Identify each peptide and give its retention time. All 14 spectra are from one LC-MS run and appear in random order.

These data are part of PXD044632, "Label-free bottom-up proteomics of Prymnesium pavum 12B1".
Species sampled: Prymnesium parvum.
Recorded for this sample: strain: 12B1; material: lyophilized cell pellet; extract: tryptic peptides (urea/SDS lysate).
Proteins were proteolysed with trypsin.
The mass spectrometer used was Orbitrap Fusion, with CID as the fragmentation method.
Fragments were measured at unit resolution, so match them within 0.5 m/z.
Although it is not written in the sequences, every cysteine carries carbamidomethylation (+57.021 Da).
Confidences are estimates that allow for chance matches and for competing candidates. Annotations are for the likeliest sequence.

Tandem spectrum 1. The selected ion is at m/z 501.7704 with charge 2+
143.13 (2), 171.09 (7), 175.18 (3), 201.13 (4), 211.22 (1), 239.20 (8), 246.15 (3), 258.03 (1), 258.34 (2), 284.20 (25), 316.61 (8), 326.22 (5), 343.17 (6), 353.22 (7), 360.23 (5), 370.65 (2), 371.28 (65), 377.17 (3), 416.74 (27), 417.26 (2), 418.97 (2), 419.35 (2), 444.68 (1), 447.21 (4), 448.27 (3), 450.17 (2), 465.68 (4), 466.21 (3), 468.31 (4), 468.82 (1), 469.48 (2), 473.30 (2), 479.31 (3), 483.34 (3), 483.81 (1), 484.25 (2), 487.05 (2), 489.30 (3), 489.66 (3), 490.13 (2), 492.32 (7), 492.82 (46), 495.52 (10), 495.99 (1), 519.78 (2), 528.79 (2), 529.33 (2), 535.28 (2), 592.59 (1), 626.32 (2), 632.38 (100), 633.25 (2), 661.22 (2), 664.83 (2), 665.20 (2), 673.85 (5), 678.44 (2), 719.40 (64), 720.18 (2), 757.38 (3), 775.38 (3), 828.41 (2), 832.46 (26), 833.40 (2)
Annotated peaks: 632.38 [y6], 371.28 [b4], 719.40 [y7], 492.82 [precursor-H2O²⁺], 416.74 [y8²⁺], 832.46 [y8], 284.20 [b3], 316.61 [y6²⁺], 171.09 [b2], 353.22 [b4-H2O], 343.17 [a4], 468.31 [b5], 448.27 [y4], 757.38 [b8], 246.15 [y2], 377.17 [y3], 175.18 [y1], 535.28 [y5], 828.41 [b9], 626.32 [b7], 633.25 [y6 13C], 833.40 [y8 13C]
Possible sequences:
#1 GLLSPSAMAR - very strong, 99%
Elution time: 61.1 minutes

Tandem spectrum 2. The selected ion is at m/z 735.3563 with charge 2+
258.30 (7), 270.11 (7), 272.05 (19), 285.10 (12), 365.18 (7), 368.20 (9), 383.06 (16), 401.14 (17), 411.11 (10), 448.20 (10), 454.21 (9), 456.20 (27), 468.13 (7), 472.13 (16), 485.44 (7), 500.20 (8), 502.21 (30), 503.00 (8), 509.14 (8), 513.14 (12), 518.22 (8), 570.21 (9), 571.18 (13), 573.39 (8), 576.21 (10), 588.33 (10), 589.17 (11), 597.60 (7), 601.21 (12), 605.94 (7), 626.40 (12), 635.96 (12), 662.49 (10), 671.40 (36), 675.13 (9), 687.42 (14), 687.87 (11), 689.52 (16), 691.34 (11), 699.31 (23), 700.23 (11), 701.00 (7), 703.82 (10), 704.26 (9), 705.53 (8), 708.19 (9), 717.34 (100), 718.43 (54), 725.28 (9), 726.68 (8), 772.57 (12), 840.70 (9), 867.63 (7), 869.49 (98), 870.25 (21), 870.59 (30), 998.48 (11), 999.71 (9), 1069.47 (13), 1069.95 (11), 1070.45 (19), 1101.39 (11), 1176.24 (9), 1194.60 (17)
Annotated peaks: 869.49 [y8], 502.21 [y4], 272.05 [b3], 1194.60 [b12], 401.14 [b4], 383.06 [b4-H2O], 472.13 [b5], 1069.47 [y10], 601.21 [b6], 998.48 [y9], 454.21 [b5-H2O], 500.20 [y9²⁺]
Possible sequences:
#1 AEAEAEPAAKPEEK - very strong, 99%
Elution time: 13.6 minutes

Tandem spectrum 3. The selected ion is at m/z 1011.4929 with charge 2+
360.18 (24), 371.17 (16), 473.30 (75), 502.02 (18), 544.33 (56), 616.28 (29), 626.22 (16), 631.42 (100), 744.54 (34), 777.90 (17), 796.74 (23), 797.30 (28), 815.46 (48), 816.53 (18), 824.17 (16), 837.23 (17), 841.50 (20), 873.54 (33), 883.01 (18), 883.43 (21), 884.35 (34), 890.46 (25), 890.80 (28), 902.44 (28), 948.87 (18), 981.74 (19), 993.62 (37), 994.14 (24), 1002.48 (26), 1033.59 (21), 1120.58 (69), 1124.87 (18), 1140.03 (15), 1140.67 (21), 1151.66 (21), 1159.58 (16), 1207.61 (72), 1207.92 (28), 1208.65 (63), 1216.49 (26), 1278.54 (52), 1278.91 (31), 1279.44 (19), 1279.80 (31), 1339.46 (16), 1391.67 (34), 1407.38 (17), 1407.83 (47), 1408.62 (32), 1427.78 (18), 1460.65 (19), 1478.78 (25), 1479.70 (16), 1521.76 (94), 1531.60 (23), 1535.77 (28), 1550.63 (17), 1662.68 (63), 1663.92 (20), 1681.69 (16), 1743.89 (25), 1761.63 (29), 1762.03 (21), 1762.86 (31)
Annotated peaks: 631.42 [y6], 473.30 [y4], 1207.61 [y11], 1120.58 [y10], 1662.68 [b15], 544.33 [y5], 1278.54 [b11 or y12], 815.46 [b7], 1407.83 [y13], 1391.67 [b12], 744.54 [y7], 873.54 [y8], 890.80 [y16²⁺], 1535.77 [y14], 902.44 [b8], 1002.48 [precursor-H2O²⁺], 1743.89 [b16-H2O], 1478.78 [b13], 360.18 [y3], 1033.59 [y9], 1460.65 [b13-H2O], 816.53 [b7 13C], 1479.70 [b13 13C]
Possible sequences:
#1 EIMLQEASSCELSALVNK - very strong, 99%
Elution time: 103.5 minutes

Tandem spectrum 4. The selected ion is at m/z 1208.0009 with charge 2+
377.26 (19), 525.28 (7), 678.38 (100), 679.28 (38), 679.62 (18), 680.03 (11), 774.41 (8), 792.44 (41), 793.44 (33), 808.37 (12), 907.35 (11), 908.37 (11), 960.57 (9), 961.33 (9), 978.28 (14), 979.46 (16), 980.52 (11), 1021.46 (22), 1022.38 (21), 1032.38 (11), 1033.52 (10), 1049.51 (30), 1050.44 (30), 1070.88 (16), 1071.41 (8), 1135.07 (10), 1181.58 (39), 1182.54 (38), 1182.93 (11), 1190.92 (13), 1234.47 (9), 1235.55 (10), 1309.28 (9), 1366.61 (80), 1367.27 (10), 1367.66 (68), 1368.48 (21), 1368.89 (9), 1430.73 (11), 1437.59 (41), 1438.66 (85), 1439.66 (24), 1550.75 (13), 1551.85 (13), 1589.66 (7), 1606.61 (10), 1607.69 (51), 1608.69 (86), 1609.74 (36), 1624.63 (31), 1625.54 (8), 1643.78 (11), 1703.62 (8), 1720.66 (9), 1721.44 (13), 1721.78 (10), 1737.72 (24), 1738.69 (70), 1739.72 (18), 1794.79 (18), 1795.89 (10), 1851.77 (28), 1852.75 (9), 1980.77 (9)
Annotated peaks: 678.38 [y6], 1366.61 [y12], 1607.69 [y15], 792.44 [y7], 1437.59 [y13], 1181.58 [y10], 679.28 [y6 13C], 1049.51 [b9], 1737.72 [b15], 1021.46 [y9], 377.26 [y3], 1550.75 [y14], 1551.85 [y14 13C], 808.37 [b6], 1032.38 [b9-NH3], 907.35 [y8], 1606.61 [b14-NH3], 960.57 [b8-H2O], 1234.47 [b11], 1720.66 [b15-NH3], 774.41 [y7-H2O], 1589.66 [y15-H2O]
Possible sequences:
#1 FQCEGWGLAGQCNDNPGFMAR - very strong, 99%
Elution time: 94.6 minutes

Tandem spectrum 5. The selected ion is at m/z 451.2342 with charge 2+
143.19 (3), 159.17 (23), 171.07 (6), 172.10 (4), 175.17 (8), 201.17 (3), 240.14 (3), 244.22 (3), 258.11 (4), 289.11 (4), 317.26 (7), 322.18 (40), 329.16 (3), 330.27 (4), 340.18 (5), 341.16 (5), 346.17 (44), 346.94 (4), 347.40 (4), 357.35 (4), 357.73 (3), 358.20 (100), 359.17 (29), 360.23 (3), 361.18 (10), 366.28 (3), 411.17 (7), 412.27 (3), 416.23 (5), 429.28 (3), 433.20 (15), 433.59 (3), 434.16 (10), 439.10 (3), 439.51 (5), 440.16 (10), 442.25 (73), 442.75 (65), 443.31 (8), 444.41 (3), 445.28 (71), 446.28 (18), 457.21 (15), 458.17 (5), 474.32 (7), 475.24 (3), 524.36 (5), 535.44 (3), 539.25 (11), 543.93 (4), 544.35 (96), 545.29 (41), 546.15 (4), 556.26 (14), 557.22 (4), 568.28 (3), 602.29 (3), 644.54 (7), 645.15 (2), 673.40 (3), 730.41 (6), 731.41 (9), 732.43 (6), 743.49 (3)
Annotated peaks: 358.20 [b3], 544.35 [y5], 442.25 [precursor-H2O²⁺], 445.28 [y4], 346.17 [y3], 545.29 [y5 13C], 359.17 [b3 13C], 159.17 [W immonium], 446.28 [y4 13C], 457.21 [b4], 556.26 [b5], 539.25 [b5-NH3], 440.16 [b4-NH3], 175.17 [y1], 730.41 [y6], 341.16 [b3-NH3], 458.17 [b4 13C], 340.18 [b3-H2O], 557.22 [b5 13C], 330.27 [a3], 289.11 [y2], 329.16 [y3-NH3], 429.28 [a4]
Possible sequences:
#1 NGWVVGNR - very strong, 99%
Elution time: 43.3 minutes

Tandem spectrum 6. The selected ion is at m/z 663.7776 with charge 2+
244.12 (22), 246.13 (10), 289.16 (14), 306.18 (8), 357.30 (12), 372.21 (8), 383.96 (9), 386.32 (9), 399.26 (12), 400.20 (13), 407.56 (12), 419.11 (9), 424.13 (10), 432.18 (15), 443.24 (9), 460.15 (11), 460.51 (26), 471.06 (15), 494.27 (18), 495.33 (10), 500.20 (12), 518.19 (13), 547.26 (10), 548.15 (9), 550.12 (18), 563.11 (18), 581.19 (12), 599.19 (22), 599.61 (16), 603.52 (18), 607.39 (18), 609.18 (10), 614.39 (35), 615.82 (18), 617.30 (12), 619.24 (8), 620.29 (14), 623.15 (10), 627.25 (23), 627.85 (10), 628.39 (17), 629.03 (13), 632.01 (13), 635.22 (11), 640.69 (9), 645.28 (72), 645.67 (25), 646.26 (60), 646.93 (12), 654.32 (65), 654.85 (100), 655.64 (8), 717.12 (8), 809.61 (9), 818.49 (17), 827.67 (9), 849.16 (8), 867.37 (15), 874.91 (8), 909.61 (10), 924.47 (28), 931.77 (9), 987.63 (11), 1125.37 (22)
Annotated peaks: 654.85 [precursor-H2O²⁺], 924.47 [y9], 607.39 [y6], 867.37 [b8], 289.16 [b3 or y3], 620.29 [y12²⁺], 518.19 [b5], 500.20 [b5-H2O], 443.24 [y5-NH3]
Possible sequences:
#1 SNSNDDSFGNAAK - very strong, 99%
Elution time: 21.7 minutes

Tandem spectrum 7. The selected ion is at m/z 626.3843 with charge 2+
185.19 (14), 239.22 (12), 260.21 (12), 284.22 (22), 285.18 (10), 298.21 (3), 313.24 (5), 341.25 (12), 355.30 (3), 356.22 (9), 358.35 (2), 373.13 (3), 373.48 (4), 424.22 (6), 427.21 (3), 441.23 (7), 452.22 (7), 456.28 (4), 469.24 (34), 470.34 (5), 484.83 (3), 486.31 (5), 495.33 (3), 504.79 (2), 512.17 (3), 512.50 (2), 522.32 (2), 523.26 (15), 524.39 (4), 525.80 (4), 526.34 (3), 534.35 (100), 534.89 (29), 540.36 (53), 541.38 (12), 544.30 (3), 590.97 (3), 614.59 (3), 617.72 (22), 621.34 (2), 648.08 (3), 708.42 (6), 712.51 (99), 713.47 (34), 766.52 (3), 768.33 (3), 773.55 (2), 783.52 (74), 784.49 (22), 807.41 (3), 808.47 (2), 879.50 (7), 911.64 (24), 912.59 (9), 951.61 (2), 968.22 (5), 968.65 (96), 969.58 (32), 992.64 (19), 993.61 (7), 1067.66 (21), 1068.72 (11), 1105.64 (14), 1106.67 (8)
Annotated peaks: 534.35 [y10²⁺], 712.51 [y6], 968.65 [y9], 783.52 [y7], 540.36 [b6], 713.47 [y6 13C], 469.24 [b5], 969.58 [y9 13C], 911.64 [y8], 284.22 [b3], 617.72 [precursor-H2O²⁺], 784.49 [y7 13C], 1067.66 [y10], 992.64 [b10], 523.26 [b6-NH3], 185.19 [b2], 1105.64 [b11], 260.21 [y2], 341.25 [b4], 541.38 [b6 13C], 1068.72 [y10 13C], 912.59 [y8 13C], 356.22 [y3-NH3], 1106.67 [b11 13C], 879.50 [b9], 452.22 [b5-NH3], 993.61 [b10 13C], 441.23 [a5], 486.31 [y4], 313.24 [a4], 470.34 [b5 13C], 456.28 [y8²⁺], 524.39 [b6-NH3 13C], 355.30 [y3-H2O], 484.83 [y9²⁺], 590.97 [y11²⁺], 522.32 [b6-H2O], 951.61 [y9-NH3]
Possible sequences:
#1 ALVGQAPELLLK - very strong, 99%
Elution time: 88.0 minutes

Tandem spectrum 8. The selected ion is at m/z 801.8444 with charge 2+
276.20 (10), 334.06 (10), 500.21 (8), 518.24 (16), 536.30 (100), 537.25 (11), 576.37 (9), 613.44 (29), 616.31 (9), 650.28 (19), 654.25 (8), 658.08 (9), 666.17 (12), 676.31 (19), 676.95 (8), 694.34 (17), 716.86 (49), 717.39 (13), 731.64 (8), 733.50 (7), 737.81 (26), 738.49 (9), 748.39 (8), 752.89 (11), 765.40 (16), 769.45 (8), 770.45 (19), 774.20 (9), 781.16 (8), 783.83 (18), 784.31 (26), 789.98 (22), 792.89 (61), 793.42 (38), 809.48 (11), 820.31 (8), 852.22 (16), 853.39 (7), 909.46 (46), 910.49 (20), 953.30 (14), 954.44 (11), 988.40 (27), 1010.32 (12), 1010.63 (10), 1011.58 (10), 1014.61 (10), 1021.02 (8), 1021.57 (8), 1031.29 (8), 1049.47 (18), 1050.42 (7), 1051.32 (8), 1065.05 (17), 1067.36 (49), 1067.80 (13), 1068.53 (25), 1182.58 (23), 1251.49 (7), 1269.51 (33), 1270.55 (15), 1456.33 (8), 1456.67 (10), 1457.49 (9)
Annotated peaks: 536.30 [y4 or b5], 792.89 [precursor-H2O²⁺], 716.86 [y13²⁺], 1067.36 [y10 or b11], 909.46 [y8], 1269.51 [y12], 1182.58 [y11], 910.49 [y8 13C], 676.31 [b7-H2O], 650.28 [y5], 1049.47 [b11-H2O or y10-H2O], 694.34 [b7], 765.40 [y6], 518.24 [b5-H2O or y4-H2O], 1270.55 [y12 13C], 953.30 [b10], 954.44 [b10 13C], 334.06 [b3], 1456.67 [b14], 276.20 [y2], 1457.49 [b14 13C], 748.39 [y6-NH3], 820.31 [b9-H2O], 733.50 [b8-H2O], 1251.49 [y12-H2O]
Possible sequences:
#1 GIYSDGTGSDNPYEK - very strong, 99%
Elution time: 51.3 minutes

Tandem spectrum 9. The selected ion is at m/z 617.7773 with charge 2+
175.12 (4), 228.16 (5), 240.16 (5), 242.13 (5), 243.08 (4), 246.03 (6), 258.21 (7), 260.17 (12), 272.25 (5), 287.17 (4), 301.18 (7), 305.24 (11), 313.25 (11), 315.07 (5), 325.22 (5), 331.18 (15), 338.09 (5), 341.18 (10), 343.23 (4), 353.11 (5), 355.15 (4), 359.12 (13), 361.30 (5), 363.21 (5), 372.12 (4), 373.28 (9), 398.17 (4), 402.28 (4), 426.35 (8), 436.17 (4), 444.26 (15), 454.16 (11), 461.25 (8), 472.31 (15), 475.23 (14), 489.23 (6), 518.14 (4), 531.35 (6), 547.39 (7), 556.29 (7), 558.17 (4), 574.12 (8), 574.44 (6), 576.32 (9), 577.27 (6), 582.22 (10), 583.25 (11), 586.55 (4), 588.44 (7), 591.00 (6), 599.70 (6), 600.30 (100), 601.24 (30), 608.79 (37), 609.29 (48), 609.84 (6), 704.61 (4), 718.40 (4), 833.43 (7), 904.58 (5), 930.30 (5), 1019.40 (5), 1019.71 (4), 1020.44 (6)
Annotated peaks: 608.79 [precursor-H2O²⁺], 331.18 [b3], 313.25 [b3-H2O], 305.24 [y3], 576.32 [y6], 461.25 [y5], 833.43 [y8], 531.35 [b5], 1019.40 [y10], 904.58 [y9], 930.30 [b9], 402.28 [b4], 287.17 [y3-H2O]
Possible sequences:
#1 NTDAEQDGVGTK - very strong, 99%
Elution time: 13.1 minutes

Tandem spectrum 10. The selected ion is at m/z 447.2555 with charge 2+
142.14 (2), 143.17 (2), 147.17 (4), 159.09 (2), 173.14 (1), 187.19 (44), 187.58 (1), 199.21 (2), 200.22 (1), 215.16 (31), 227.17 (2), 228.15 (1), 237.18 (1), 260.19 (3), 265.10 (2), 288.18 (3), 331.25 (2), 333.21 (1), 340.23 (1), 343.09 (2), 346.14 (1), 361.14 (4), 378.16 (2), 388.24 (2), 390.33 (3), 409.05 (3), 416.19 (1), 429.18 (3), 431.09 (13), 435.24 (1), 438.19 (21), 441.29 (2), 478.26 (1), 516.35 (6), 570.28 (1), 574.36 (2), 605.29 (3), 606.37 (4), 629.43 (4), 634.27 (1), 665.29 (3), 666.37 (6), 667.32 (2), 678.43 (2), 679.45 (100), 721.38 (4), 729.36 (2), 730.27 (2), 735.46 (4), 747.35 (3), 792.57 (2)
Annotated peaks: 679.45 [y7], 187.19 [a2], 215.16 [b2], 438.19 [precursor-H2O²⁺], 516.35 [y6], 147.17 [y1], 747.35 [b8], 378.16 [b3], 441.29 [y5-H2O], 729.36 [b8-H2O], 792.57 [y8], 331.25 [y3]
Possible sequences:
#1 TIYGAGLAK - very strong, 99%
Elution time: 43.7 minutes

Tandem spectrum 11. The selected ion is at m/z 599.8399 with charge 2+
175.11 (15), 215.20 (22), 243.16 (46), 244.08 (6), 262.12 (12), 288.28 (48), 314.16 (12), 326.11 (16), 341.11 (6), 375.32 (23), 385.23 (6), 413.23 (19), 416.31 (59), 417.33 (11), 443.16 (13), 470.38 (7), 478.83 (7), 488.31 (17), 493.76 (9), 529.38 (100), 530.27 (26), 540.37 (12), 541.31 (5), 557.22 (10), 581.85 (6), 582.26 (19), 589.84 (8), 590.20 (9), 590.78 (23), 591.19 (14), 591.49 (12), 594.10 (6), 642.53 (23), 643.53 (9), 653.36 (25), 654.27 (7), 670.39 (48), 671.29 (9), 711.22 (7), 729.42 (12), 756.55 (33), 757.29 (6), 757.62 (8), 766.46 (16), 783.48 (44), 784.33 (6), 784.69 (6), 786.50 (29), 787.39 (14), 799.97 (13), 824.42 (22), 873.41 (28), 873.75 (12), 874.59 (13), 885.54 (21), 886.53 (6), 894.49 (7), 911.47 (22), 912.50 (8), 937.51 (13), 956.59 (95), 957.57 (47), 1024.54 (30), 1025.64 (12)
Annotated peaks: 529.38 [y4], 956.59 [y8], 416.31 [y3], 670.39 [b6], 288.28 [y2], 957.57 [y8 13C], 243.16 [b2], 783.48 [b7], 756.55 [y6], 1024.54 [b9], 530.27 [y4 13C], 653.36 [b6-NH3], 590.78 [precursor-H2O²⁺], 642.53 [y5], 215.20 [a2], 911.47 [b8], 885.54 [y7], 766.46 [b7-NH3], 175.11 [y1], 443.16 [b4], 1025.64 [b9 13C], 314.16 [b3], 417.33 [y3 13C], 557.22 [b5], 643.53 [y5 13C], 671.29 [b6 13C], 912.50 [b8 13C], 654.27 [b6-NH3 13C], 478.83 [y8²⁺], 894.49 [b8-NH3], 784.33 [b7 13C], 886.53 [y7 13C]
Possible sequences:
#1 IEAENILQIR - very strong, 99%
Elution time: 84.0 minutes

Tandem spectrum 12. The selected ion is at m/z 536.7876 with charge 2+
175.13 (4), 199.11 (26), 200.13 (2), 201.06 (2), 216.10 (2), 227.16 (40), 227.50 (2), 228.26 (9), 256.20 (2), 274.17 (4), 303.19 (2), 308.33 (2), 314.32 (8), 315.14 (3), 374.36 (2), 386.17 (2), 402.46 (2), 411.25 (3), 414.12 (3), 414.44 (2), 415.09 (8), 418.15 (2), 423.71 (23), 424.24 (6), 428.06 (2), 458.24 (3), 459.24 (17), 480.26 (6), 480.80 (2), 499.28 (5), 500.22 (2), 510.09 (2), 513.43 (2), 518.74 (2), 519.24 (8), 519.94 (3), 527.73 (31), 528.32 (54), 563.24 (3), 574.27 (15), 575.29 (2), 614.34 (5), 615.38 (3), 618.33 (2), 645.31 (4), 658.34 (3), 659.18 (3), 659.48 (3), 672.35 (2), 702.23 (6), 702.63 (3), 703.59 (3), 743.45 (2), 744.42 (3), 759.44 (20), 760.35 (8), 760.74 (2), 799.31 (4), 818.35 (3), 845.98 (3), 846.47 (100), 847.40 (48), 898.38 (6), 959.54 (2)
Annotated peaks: 846.47 [y9], 847.40 [y9 13C], 227.16 [b2], 527.73 [precursor-H2O²⁺], 199.11 [a2], 423.71 [y9²⁺], 759.44 [y8], 459.24 [y4], 574.27 [y5], 760.35 [y8 13C], 480.26 [y10²⁺], 898.38 [b10], 499.28 [b6], 614.34 [b7], 274.17 [y2], 799.31 [b9], 175.13 [y1], 645.31 [y6], 575.29 [y5 13C], 500.22 [b6 13C], 256.20 [y2-H2O]
Possible sequences:
#1 ILSGGADGQVR - very strong, 99%
Elution time: 30.2 minutes

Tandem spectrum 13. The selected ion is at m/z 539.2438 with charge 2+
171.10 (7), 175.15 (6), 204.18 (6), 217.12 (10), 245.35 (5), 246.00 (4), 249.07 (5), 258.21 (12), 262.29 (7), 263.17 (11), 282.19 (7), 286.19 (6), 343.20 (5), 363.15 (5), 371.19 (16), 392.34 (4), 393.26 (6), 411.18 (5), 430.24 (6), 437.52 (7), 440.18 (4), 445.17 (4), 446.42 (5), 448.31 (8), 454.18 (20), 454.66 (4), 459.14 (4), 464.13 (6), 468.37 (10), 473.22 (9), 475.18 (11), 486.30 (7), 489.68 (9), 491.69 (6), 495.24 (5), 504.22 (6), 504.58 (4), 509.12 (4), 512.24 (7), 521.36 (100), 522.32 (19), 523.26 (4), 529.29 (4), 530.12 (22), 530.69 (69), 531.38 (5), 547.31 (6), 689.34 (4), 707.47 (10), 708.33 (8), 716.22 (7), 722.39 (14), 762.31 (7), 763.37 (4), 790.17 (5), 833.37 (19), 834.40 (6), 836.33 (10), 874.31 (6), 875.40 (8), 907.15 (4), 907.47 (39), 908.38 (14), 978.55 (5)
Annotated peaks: 530.69 [precursor-H2O²⁺], 907.47 [y8], 454.18 [y8²⁺], 371.19 [b4], 908.38 [y8 13C], 836.33 [y7], 707.47 [y6], 489.68 [y9²⁺], 171.10 [b2], 286.19 [y3-NH3], 204.18 [y2], 547.31 [y5], 874.31 [b8], 978.55 [y9], 343.20 [a4], 689.34 [y6-H2O], 529.29 [y5-H2O]
Possible sequences:
#1 VAAECEDVGK - very strong, 99%
Elution time: 18.9 minutes

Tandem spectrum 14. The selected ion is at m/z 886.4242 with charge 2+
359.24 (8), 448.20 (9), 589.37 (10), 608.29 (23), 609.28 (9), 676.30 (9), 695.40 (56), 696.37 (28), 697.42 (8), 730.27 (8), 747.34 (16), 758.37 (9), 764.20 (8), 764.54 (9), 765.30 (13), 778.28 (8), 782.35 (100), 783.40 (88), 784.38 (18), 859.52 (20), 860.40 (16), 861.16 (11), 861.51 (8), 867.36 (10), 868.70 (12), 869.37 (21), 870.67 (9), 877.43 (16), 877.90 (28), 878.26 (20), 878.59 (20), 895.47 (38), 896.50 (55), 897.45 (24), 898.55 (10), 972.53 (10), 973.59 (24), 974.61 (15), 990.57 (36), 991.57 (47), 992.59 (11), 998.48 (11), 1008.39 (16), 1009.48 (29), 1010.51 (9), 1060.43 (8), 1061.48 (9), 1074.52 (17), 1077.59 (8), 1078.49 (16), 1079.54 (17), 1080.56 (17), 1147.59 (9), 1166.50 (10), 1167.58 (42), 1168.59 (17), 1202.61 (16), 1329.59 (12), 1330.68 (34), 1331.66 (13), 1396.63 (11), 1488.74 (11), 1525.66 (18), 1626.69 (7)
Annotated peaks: 782.35 [y7], 695.40 [y6], 895.47 [y8], 990.57 [b10], 696.37 [y6 13C], 973.59 [b10-NH3], 608.29 [y5], 859.52 [b9-H2O], 1079.54 [y10], 747.34 [b8-NH3], 974.61 [b10-NH3 13C], 765.30 [y7-NH3], 1329.59 [y12], 589.37 [b6-NH3], 972.53 [b10-H2O], 1166.50 [y11], 448.20 [y4], 676.30 [b7-NH3], 1147.59 [b12-NH3], 609.28 [y5 13C], 764.54 [b8], 1077.59 [b11], 359.24 [y3-H2O]
Possible sequences:
#1 VNASAYSALISSCAETK - very strong, 99%
Elution time: 80.8 minutes